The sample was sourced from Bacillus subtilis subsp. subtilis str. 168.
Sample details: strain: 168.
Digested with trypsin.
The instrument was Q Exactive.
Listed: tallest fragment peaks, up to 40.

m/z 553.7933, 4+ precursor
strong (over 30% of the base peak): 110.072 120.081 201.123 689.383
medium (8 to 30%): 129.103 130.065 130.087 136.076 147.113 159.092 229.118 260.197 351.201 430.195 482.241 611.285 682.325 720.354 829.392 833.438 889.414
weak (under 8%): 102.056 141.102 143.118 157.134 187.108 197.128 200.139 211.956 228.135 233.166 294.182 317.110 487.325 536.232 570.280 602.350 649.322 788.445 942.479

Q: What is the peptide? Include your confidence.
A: DLDRANGFHLWVVSDNLLK (0.99)

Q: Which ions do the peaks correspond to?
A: 147.113: y1 +K; 260.197: y2 +L; 487.325: y4 +NL; 602.350: y5 +D; 689.383: y6 +S; 788.445: y7 +V; 229.118: b2 +DL; 889.414: b8; 570.280: b10++ +HL; 129.103: y1-H2O; 130.087: y1-NH3; 201.123: a2; 187.108: int. VS; 200.139: int. NL-CO; 228.135: int. NL; 317.110: int. SDN; 430.195: int. SDNL; 110.072: immonium H; 120.081: immonium F; 159.092: immonium W

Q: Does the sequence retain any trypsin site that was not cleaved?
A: The sequence shows 1: after R4.

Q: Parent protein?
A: Aspartate-semialdehyde dehydrogenase (asd, Q04797), residues 309 to 327.

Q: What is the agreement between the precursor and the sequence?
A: m/z calculated: 553.7932. Resulting error: +0.2 ppm.

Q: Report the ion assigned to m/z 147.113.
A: The peak at m/z 147.113 is y1: the last residue (K), charge 1+.